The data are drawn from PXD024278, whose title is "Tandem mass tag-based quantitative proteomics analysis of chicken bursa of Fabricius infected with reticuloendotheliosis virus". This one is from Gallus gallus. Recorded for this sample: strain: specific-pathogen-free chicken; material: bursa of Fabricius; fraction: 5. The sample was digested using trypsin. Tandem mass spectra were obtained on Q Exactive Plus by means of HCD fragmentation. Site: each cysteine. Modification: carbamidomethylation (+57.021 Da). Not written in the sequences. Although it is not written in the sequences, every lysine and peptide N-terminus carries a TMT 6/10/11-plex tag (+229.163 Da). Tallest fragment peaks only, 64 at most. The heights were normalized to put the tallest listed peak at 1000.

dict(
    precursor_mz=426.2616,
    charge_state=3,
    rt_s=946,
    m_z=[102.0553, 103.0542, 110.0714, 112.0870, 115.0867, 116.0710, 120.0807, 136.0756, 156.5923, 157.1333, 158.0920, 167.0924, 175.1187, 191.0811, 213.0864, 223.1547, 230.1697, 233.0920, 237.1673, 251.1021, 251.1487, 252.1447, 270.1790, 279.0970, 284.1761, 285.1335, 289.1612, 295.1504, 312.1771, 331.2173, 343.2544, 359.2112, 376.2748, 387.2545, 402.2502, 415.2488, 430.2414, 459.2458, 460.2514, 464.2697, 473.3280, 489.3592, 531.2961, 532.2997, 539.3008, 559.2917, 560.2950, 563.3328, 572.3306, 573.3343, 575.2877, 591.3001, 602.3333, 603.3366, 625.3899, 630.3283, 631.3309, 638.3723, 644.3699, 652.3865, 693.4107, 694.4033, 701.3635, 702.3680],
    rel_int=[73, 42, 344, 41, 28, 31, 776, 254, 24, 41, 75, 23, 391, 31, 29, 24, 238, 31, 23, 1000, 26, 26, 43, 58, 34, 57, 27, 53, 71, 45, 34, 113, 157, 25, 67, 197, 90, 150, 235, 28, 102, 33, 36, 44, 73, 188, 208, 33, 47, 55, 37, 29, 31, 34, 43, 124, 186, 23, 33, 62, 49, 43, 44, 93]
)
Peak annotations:
mz,ion
175.12,y(1)
289.16,y(2)
539.30,y(4)
652.39,y(5)
415.25,b(2)
625.39,b(4)
158.09,y(1)-NH3
387.25,a(2)
110.07,imm H
112.09,imm R-NH3
230.17,whole tag
Best hit: GQPLLHINR - 99%
Chemical formula: C54[13C]4H98N17[15N]O14; Monoisotopic mass: 1275.7614 Da; Precursor mass error: +1.2 ppm; Explained intensity: 23%; Bonds covered: 5 of 8; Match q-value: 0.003; Source protein: DNA excision repair protein ERCC-6 (ERCC6, A0A8V0ZFC4); Residues: 72-80; Species: Gallus gallus
Probable second peptide in the scan: EAEAAIFHR/3 at m/z 424.90, with y(2) 312.18, y(3) 459.25, b(3) 559.29, y(4) 572.33, b(4) 630.33, b(5) 701.36